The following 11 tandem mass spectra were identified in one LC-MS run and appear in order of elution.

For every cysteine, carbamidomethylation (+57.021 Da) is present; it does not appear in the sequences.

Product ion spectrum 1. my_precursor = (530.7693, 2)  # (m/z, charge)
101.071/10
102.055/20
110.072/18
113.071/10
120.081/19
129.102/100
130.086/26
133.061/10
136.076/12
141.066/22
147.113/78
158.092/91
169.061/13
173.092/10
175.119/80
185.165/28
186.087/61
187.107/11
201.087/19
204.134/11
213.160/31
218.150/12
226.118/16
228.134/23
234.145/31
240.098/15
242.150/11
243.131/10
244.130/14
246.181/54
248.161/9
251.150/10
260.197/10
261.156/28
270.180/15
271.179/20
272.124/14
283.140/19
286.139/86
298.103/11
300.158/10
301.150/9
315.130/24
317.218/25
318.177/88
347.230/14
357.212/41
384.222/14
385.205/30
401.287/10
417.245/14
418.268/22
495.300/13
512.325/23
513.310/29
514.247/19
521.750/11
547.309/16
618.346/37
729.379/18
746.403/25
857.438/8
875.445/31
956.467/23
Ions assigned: 147.113: y1, 234.145: y2, 347.230: y3, 418.268: y4, 547.309: y5, 618.346: y6, 746.403: y7, 875.445: y8, 186.087: b2, 315.130: b3, 129.102: y1-H2O, 130.086: y1-NH3, 729.379: y7-NH3, 857.438: y8-H2O, 169.061: b2-NH3, 298.103: b3-NH3, 158.092: a2, 272.124: internal AEA, 385.205: internal AEAL, 101.071: Q immonium, 102.055: E immonium
Candidate peptides:
  NAEQAEALSK (prob. 99%)

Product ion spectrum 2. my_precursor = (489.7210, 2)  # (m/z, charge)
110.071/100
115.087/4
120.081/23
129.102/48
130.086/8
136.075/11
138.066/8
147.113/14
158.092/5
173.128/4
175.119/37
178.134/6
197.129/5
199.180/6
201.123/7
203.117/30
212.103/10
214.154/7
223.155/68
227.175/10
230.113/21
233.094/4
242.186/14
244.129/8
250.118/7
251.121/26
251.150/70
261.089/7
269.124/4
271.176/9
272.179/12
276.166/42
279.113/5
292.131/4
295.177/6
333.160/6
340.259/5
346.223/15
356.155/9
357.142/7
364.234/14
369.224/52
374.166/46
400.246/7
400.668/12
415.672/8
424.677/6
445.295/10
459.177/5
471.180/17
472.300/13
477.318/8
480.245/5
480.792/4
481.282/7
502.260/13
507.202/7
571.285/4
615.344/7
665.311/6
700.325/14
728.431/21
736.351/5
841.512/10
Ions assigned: 175.119: y1, 369.224: y3, 571.285: y5, 700.325: y6, 279.113: b2, 158.092: y1-NH3, 251.121: a2, 120.081: F immonium
Candidate peptides:
  FMESDPPR (prob. 90%)

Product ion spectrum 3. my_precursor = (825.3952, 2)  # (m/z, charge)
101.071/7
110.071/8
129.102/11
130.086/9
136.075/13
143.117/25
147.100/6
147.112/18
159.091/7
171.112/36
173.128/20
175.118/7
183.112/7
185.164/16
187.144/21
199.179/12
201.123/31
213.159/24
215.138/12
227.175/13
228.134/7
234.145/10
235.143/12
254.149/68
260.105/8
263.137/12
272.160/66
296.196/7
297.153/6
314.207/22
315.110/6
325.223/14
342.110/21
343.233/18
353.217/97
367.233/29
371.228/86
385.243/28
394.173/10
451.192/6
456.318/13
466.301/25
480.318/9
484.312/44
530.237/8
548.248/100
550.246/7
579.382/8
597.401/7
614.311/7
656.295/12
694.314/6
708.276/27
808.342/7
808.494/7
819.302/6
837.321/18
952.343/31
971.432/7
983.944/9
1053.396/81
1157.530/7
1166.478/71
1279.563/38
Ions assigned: 147.112: y1, 234.145: y2, 394.173: y3, 451.192: y4, 548.248: y5, 708.276: y6, 837.321: y7, 952.343: y8, 1053.396: y9, 1166.478: y10, 1279.563: y11, 171.112: b2, 272.160: b3, 371.228: b4, 484.312: b5, 597.401: b6, 129.102: y1-H2O, 130.086: y1-NH3, 530.237: y5-H2O, 819.302: y7-H2O, 254.149: b3-H2O, 353.217: b4-H2O, 466.301: b5-H2O, 579.382: b6-H2O, 143.117: a2, 343.233: a4, 456.318: a5, 173.128: internal VT-CO, 183.112: internal VT-H2O, 185.164: internal VI-CO, 187.144: internal IT-CO, 199.179: internal II-CO, 201.123: internal VT, 213.159: internal VI, 215.138: internal IT, 227.175: internal II, 296.196: internal TVI-H2O, 314.207: internal TVI, 315.110: internal CPG
Candidate peptides:
  AVTVIITDECPGCSK (prob. 99%)

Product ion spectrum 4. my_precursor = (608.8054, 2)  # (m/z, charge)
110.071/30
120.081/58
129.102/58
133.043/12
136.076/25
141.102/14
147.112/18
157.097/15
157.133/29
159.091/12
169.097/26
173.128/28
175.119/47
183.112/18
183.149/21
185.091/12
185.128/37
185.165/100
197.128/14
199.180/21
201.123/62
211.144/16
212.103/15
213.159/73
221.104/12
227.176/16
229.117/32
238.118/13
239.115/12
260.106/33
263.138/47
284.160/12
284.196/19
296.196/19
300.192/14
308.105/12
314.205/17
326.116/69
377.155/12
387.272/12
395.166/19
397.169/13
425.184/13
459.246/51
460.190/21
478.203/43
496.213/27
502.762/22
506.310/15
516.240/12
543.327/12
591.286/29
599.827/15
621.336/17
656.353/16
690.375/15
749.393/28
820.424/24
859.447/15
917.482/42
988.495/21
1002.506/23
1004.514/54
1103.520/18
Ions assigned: 175.119: y1, 387.272: y3, 859.447: y7, 988.495: y8, 1103.520: y9, 229.117: b2, 201.123: a2
Candidate peptides:
  LDEDDLEVLR (prob. 90%)

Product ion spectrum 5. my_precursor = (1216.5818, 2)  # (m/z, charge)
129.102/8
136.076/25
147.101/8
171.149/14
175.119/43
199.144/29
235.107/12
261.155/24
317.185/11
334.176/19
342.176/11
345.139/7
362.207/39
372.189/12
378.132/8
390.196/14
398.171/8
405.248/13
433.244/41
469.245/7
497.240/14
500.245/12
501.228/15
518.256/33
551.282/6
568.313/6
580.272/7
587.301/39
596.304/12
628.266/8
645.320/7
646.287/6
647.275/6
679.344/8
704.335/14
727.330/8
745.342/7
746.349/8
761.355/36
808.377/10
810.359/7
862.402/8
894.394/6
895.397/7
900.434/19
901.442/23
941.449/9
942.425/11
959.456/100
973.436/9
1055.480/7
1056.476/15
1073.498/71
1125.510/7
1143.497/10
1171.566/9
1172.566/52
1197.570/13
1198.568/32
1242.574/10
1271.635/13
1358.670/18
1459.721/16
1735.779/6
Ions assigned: 261.155: y2, 390.196: y3, 518.256: y4, 704.335: y5, 761.355: y6, 862.402: y7, 959.456: y8, 1073.498: y9, 1172.566: y10, 1271.635: y11, 1358.670: y12, 1459.721: y13, 1735.779: y15, 199.144: b2, 362.207: b3, 433.244: b4, 596.304: b5, 973.436: b8, 129.102: y1-H2O, 372.189: y3-H2O, 500.245: y4-H2O, 501.228: y4-NH3, 941.449: y8-H2O, 942.425: y8-NH3, 1055.480: y9-H2O, 679.344: b6-H2O, 1056.476: b9-H2O, 1143.497: b10-H2O, 1242.574: b11-H2O, 171.149: a2, 405.248: a4, 568.313: a5, 235.107: internal YA, 334.176: internal VYA, 378.132: internal TEM(ox), 398.171: internal YAY, 497.240: internal VYAY, 136.076: Y immonium
Candidate peptides:
  VVYAYTEM(ox)TSVVNPTGWQENK (prob. 99%)

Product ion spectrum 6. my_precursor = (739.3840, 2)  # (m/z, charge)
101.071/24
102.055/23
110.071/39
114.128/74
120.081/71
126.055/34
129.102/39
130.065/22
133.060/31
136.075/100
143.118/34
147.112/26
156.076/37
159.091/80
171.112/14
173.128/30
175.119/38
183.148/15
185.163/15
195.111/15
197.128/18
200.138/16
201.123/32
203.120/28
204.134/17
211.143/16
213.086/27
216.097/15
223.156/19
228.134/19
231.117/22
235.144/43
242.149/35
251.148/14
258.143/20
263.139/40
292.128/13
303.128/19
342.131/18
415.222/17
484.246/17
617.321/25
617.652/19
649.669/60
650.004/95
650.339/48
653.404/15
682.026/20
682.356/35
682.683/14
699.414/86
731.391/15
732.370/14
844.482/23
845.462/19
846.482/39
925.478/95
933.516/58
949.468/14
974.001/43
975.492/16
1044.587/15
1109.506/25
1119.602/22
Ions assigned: 147.112: y1, 204.134: y2, 731.391: y7, 844.482: y8, 1044.587: y10, 303.128: b3, 129.102: y1-H2O, 102.055: E immonium
Candidate peptides:
  STNMSILDAEVLGK (prob. 90%)

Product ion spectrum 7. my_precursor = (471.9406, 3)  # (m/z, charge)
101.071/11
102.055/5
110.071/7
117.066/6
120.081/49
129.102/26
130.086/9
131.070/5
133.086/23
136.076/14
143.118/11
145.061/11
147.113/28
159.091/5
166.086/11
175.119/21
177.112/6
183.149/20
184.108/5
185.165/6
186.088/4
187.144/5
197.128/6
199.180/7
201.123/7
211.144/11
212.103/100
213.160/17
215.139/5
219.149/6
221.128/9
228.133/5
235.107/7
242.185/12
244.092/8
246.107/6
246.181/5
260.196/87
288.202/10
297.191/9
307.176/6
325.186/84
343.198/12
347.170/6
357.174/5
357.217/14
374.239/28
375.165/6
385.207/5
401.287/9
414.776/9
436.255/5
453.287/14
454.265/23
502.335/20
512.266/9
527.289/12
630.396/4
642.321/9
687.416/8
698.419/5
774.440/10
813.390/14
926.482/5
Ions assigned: 175.119: y1, 288.202: y2, 401.287: y3, 502.335: y4, 630.396: y5, 687.416: y6, 774.440: y7, 244.092: b2, 357.174: b3, 527.289: b5, 101.071: a1
Candidate peptides:
  QDIIGLSGQTLLR (prob. 90%)

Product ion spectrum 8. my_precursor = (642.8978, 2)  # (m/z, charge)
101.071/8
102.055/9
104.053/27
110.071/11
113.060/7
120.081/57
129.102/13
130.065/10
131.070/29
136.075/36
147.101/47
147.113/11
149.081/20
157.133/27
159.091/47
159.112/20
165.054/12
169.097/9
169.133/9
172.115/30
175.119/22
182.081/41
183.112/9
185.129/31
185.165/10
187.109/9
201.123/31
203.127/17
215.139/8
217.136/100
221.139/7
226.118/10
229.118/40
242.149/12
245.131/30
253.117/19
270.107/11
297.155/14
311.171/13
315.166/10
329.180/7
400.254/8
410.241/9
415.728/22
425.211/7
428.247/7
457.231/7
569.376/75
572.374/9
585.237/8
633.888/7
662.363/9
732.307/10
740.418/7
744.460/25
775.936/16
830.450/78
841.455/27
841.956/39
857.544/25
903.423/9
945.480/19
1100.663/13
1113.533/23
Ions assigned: 147.113: y1, 572.374: y6, 744.460: y8, 857.544: y9, 1100.663: y12, 185.129: b2, 242.149: b3, 329.180: b4, 428.247: b5, 129.102: y1-H2O, 201.123: y2-NH3, 311.171: b4-H2O, 410.241: b5-H2O, 157.133: a2, 400.254: a5, 633.888: precursor-H2O++
Candidate peptides:
  IAGSVITAGLALAK (prob. 99%)
Apparently also in the isolation window: LDIDPASITWR [z=2] - 175.119: y1, 229.118: b2, 457.231: b4, 662.363: y5, 830.450: y7, 945.480: y8

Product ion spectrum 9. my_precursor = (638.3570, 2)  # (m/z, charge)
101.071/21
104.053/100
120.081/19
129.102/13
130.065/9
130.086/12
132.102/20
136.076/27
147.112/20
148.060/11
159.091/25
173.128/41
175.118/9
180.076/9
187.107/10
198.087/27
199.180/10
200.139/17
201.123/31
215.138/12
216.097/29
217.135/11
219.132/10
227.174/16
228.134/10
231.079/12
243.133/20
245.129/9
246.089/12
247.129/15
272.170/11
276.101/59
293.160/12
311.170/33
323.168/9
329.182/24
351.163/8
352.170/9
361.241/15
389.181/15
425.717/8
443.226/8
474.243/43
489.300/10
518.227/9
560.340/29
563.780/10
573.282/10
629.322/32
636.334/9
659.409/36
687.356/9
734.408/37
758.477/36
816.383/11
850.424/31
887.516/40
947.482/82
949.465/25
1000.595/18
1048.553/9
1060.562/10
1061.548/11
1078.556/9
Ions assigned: 147.112: y1, 361.241: y3, 489.300: y4, 560.340: y5, 659.409: y6, 758.477: y7, 887.516: y8, 1000.595: y9, 276.101: b3, 389.181: b4, 518.227: b5, 129.102: y1-H2O, 130.086: y1-NH3, 101.071: Q immonium, 104.053: M immonium
Candidate peptides:
  SGMLEVVAQTIK (prob. 90%)

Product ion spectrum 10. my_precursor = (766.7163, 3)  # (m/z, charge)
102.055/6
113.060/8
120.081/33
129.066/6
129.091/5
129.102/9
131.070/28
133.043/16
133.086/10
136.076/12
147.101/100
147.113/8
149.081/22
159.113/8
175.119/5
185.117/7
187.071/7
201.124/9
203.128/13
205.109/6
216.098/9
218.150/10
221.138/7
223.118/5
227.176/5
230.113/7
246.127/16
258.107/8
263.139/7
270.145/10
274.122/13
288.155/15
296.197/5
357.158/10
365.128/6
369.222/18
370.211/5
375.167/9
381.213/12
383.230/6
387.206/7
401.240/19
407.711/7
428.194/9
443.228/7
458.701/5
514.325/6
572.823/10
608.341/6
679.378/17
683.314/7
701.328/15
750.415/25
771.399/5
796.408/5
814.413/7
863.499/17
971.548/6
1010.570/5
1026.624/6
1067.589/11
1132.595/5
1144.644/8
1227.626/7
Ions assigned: 147.113: y1, 218.150: y2, 381.213: y3, 608.341: y5, 679.378: y6, 750.415: y7, 863.499: y8, 1010.570: y9, 1067.589: y10, 1227.626: y11, 274.122: b2, 375.167: b3, 701.328: b7, 814.413: b8, 129.102: y1-H2O, 201.124: y2-NH3, 357.158: b3-H2O, 428.194: b4-H2O, 683.314: b7-H2O, 796.408: b8-H2O, 133.043: a1, 246.127: a2, 258.107: internal AGE, 270.145: internal TAP, 365.128: internal CGF, 370.211: internal LAAN, 383.230: internal LTAP, 102.055: E immonium, 120.081: F immonium, 136.076: Y immonium
Candidate peptides:
  CLTAPSAIAGECGFLAANLYAK (prob. 99%)

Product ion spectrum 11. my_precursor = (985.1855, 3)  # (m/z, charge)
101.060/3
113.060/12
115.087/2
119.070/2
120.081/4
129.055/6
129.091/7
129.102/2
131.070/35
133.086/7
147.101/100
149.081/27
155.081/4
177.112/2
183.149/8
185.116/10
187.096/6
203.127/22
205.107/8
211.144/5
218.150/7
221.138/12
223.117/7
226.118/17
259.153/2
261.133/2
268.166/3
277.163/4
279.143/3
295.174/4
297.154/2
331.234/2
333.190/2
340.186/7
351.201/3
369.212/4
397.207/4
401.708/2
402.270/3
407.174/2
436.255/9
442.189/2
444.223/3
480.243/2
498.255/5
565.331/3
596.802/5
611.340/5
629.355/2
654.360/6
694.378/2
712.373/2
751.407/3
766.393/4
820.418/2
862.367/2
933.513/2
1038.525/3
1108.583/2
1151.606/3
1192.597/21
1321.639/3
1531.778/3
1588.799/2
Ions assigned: 218.150: y2, 331.234: y3, 402.270: y4, 565.331: y5, 1192.597: y10, 596.802: y10++, 1321.639: y11, 1531.778: y13, 766.393: y13++, 1588.799: y14, 444.223: b4, 654.360: b6, 751.407: b7, 1038.525: b10, 1151.606: b11, 129.102: y1-H2O, 120.081: F immonium
Candidate peptides:
  FAPQPIPESALLTGPLEPTNEWYAIAK (prob. 99%)

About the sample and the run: Taxon: Arabidopsis thaliana. Recorded for this sample: material: anthers; time: flower stage 12-15; genotype: QQS overexpression (35S:QQS-GFP); extract: anti-GFP immunoprecipitation. Enzymatic digestion was performed using trypsin. MS/MS on LTQ, fragmentation by HCD.